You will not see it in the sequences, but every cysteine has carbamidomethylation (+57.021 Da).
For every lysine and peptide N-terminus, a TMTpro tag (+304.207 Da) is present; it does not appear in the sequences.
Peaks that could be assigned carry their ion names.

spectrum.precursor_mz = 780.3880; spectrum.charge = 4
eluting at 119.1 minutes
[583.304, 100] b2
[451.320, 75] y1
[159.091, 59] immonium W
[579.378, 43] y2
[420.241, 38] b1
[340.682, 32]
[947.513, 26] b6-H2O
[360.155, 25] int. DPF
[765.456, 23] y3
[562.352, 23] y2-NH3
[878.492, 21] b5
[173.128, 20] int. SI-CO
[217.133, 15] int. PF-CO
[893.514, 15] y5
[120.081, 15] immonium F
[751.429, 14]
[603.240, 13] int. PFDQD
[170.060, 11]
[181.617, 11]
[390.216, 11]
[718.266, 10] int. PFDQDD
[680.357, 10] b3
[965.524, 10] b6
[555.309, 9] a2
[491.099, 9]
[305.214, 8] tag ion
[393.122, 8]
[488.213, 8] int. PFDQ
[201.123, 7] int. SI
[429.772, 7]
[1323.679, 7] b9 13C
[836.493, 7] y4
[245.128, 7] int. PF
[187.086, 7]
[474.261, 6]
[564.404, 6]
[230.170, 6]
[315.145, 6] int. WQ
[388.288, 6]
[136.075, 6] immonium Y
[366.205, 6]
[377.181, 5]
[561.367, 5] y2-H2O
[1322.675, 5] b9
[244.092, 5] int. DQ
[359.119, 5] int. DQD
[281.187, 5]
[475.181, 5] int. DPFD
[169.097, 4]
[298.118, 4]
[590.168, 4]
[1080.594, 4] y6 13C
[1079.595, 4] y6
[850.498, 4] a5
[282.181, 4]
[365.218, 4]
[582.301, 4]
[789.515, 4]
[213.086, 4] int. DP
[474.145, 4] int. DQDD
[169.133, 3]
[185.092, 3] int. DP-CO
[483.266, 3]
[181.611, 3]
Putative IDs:
* DYPVVSIEDPFDQDDWGAWQK, 99%
Modifications: only the fixed ones | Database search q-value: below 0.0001 | Species: Homo sapiens | Observed mass: 3117.523 Da | Order taken from the database: I7-D9, P10-D15

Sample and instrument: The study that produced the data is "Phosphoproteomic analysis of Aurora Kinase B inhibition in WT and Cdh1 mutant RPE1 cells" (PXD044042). The sample under study is from Homo sapiens. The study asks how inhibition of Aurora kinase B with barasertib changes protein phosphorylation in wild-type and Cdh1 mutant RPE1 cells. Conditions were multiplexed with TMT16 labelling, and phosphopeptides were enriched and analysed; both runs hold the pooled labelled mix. Experimental condition: strain: RPE1; material: cells; tmt mix: wild type and Cdh1 mutant, barasertib and untreated. Protease for the digest: trypsin. Acquisition details: instrument Orbitrap Eclipse, fragmentation HCD.